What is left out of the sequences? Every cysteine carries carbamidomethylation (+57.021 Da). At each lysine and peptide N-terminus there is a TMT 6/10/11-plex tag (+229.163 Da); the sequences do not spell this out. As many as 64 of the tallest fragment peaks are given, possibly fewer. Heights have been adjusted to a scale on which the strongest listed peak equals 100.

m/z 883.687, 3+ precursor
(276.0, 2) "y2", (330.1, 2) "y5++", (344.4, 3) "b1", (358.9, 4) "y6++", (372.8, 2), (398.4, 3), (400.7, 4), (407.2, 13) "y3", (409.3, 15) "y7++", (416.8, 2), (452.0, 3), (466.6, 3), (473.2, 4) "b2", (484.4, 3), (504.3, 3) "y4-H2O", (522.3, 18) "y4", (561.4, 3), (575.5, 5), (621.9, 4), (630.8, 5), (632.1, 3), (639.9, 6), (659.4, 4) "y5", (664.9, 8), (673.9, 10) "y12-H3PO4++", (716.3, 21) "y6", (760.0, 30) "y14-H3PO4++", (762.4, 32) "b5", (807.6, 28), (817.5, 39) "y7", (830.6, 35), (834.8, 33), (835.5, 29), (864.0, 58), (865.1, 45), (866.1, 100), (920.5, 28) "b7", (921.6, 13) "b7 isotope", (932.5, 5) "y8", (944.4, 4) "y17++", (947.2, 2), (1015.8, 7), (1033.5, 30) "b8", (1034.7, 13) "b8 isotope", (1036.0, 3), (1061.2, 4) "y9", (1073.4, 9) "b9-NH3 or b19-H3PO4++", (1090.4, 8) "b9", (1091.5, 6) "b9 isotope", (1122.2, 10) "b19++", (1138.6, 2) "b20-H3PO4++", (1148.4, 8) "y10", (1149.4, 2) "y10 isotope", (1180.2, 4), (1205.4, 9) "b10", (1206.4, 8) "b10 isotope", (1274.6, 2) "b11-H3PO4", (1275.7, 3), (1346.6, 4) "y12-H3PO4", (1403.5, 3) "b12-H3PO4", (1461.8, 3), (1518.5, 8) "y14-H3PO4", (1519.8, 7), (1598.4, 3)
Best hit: NESSDSALGDS(+79.97)ESEDTGHDMTR
P(correct): 0.80
Next best: NESSDSALGDSES(+79.97)EDTGHDMTR (0.15)
Species: Homo sapiens

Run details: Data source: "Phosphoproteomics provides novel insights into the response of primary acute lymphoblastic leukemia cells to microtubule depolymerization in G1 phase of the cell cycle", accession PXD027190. Sampled organism(s): Homo sapiens. RIPA lysis, FASP trypsin/LysC digestion, TMT10-plex labelling, TiO2 and Fe-NTA phosphopeptide enrichment, basic pH RP fractionation into 18 super-fractions, nanoLC C18, Orbitrap Fusion Lumos SPS-MS3. Conditions of this sample: strain: ALL-5 primary acute lymphoblastic leukemia cells; material: cells (G1 phase, elutriated); health: acute lymphoblastic leukemia; medium: Iscove's Modified Dulbecco's Medium with supplements; extract: phosphopeptide enriched (TiO2 and Fe-NTA). Proteolytic enzyme: trypsin. The instrument in this experiment was Orbitrap Fusion Lumos. Fragment tolerance: 0.5 m/z.